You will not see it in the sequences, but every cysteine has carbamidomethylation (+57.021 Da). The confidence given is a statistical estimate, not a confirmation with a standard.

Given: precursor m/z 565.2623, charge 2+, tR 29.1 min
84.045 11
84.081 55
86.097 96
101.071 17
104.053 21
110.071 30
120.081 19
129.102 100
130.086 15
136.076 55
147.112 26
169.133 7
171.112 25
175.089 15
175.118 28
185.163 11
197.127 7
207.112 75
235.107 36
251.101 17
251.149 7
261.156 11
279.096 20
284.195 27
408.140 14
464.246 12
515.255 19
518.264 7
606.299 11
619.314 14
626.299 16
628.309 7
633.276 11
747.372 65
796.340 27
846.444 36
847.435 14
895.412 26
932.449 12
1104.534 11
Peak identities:
147.112	y1
261.156	y2
633.276	y5
796.340	y6
895.412	y7
235.107	b2
129.102	y1-H2O
130.086	y1-NH3
207.112	a2
84.045	imm. E-H2O
84.081	imm. K-NH3
120.081	imm. F
136.076	imm. Y
Shortlist:
#1 SFVYNEENK (confidence 99%)
PTMs: none
Calculated monoisotopic mass: 1128.5088 Da
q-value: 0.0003
Taxon: Nasonia vitripennis
Order not shown by the fragments: S1-F2, N5-E7
Apparently also in the isolation window: VAIVGATGQTGR (2+, m/z 565.32): b2 171.112, y1 175.118, b3 284.195, y5 518.264, y6 619.314, y8 747.372, y9 846.444

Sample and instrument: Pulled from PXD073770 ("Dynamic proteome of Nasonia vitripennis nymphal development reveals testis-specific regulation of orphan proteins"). The specimen is from Nasonia vitripennis. Proteins were subjected to digestion with trypsin. The instrument in this experiment was Q Exactive HF.